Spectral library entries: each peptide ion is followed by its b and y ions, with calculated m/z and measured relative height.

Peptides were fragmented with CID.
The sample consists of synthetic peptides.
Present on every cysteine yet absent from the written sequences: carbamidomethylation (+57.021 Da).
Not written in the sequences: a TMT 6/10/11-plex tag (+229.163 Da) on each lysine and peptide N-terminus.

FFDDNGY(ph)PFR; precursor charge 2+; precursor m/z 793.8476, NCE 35
m=754.361 h=100 b4
m=833.334 h=44 y6
m=639.334 h=41 b3
m=948.361 h=29 y7
m=1168.455 h=12 b7
m=719.291 h=9 y5
m=1210.456 h=9 y9
m=377.239 h=8 b1
m=868.404 h=8 b5
m=419.240 h=7 y3
m=1063.388 h=6 y8
m=1412.576 h=6 b9
m=524.307 h=5 b2
m=925.425 h=3 b6
m=662.270 h=2 y4
m=605.732 h=1 y9++

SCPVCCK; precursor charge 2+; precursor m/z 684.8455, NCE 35
m=892.458 h=100 y5
m=477.233 h=48 b2
m=1052.489 h=37 y6
m=696.337 h=34 y3
m=673.354 h=23 b4
m=317.202 h=20 b1
m=536.306 h=20 y2
m=376.276 h=16 y1
m=993.415 h=11 b6
m=526.748 h=9 y6++
m=833.385 h=8 b5
m=795.405 h=6 y4
m=446.733 h=5 y5++
m=574.286 h=5 b3
m=398.206 h=1 y4++

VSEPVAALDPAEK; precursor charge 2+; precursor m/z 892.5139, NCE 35
m=673.408 h=100 y4
m=1111.620 h=71 b9
m=1239.715 h=23 y10
m=545.313 h=21 b3
m=883.509 h=11 b7
m=812.472 h=9 b6
m=376.276 h=7 y1
m=741.434 h=7 b5
m=788.435 h=7 y5
m=996.593 h=7 b8
m=1455.789 h=7 y12
m=972.556 h=6 y7
m=1043.593 h=6 y8
m=329.239 h=4 b1
m=416.271 h=4 b2
m=1408.752 h=4 b12
m=505.318 h=3 y2
m=901.519 h=3 y6
m=1368.757 h=2 y11
m=642.366 h=1 b4
m=1279.710 h=1 b11

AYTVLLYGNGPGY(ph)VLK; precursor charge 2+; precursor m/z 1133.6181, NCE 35
m=890.555 h=100 b6
m=777.471 h=81 b5
m=1053.618 h=67 b7
m=1213.618 h=59 y9
m=664.387 h=52 b4
m=1042.554 h=45 y7
m=1378.757 h=41 b11
m=1376.681 h=38 y10
m=985.532 h=31 y6
m=376.276 h=27 y1
m=565.318 h=25 b3
m=1224.683 h=24 b9
m=1110.640 h=22 b8
m=1489.765 h=19 y11
m=1281.704 h=17 b10
m=489.360 h=15 y2
m=464.271 h=14 b2
m=888.479 h=12 y5
m=588.428 h=11 y3
m=831.458 h=11 y4
m=1156.596 h=11 y8
m=1602.849 h=9 y12
m=745.386 h=5 y11++
m=1678.808 h=4 b13
m=1890.960 h=4 b15
m=1435.778 h=3 b12
m=1701.918 h=3 y13
m=1777.876 h=3 b14
m=801.928 h=2 y12++
m=851.463 h=2 y13++
m=983.518 h=2 y15++
m=688.844 h=1 y10++
m=901.986 h=1 y14++
m=1802.965 h=1 y14

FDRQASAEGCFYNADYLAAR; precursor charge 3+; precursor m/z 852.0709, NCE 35
m=981.436 h=100 b15++
m=593.341 h=53 y5
m=831.383 h=41 b12++
m=567.791 h=27 b8++
m=676.317 h=26 b10++
m=749.851 h=25 b11++
m=888.404 h=24 b13++
m=1056.511 h=21 y9
m=893.448 h=20 y8
m=779.405 h=18 y7
m=1062.968 h=17 b16++
m=492.266 h=16 b2
m=1031.974 h=16 y18++
m=708.367 h=12 y6
m=1190.547 h=11 b19++
m=1420.631 h=11 y12
m=1203.579 h=9 y10
m=1119.510 h=8 b17++
m=1191.596 h=8 b9
m=923.923 h=7 b14++
m=596.301 h=6 b9++
m=889.894 h=6 y16++
m=1155.028 h=6 b18++
m=1089.487 h=5 y19++
m=1134.574 h=5 b8
m=467.751 h=4 b6++
m=503.269 h=4 b7++
m=810.859 h=4 y14++
m=1005.531 h=4 b7
m=377.239 h=3 b1
m=430.277 h=3 y4
m=648.367 h=3 b3
m=710.819 h=3 y12++
m=776.425 h=3 b4
m=934.494 h=3 b6
m=317.193 h=2 y3
m=324.687 h=2 b3++
m=424.235 h=2 b5++
m=602.293 h=2 y10++
m=775.341 h=2 y13++
m=1363.610 h=2 y11
m=1498.695 h=2 b11
m=1549.674 h=2 y13
m=388.716 h=1 b4++